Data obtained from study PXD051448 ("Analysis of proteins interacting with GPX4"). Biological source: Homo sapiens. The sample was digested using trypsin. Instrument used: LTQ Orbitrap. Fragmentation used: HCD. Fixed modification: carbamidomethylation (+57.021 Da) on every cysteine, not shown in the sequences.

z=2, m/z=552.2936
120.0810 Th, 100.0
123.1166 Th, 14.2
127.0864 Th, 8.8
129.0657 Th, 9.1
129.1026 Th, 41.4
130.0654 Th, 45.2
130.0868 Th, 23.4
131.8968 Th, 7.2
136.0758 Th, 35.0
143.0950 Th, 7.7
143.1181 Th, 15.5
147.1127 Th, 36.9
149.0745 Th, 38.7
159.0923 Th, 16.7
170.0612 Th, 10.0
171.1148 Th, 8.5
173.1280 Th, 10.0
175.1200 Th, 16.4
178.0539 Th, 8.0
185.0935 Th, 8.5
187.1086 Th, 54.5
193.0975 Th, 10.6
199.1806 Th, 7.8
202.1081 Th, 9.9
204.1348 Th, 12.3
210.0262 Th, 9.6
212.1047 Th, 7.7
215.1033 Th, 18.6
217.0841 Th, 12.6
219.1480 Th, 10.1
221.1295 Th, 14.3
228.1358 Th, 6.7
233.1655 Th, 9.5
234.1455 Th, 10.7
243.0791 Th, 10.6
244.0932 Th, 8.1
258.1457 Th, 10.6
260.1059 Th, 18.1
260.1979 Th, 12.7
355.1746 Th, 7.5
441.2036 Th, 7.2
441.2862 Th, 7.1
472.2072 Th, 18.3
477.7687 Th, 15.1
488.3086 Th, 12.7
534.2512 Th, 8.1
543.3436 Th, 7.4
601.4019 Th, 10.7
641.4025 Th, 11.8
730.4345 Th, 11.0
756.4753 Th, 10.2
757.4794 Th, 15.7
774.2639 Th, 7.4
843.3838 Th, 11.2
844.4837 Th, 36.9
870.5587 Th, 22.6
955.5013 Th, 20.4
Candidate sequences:
1) MQNELDILK [0.99]
Mods: none; Theoretical neutral mass: 1102.5692 Da; Precursor mass error: +3.1 ppm; Explained intensity: 28%; Backbone bonds with an ion: 6 of 8; Source protein: Isoform 4 of Inhibitor of nuclear factor kappa-B kinase-interacting protein (IKBIP, Q70UQ0-4); Protein's organism: Homo sapiens; Measured neutral mass: 1102.573 Da
Peak assignments: y1-H2O 129.1026, y1 147.1127, y7 844.4837, y1-NH3 130.0868, y8-NH3 955.5013, int(NELD) 472.2072, b2 260.1059, y8-H2O²⁺ 477.7687, y2 260.1979, y4 488.3086, y6 730.4345, y5 601.4019, b2-NH3 243.0791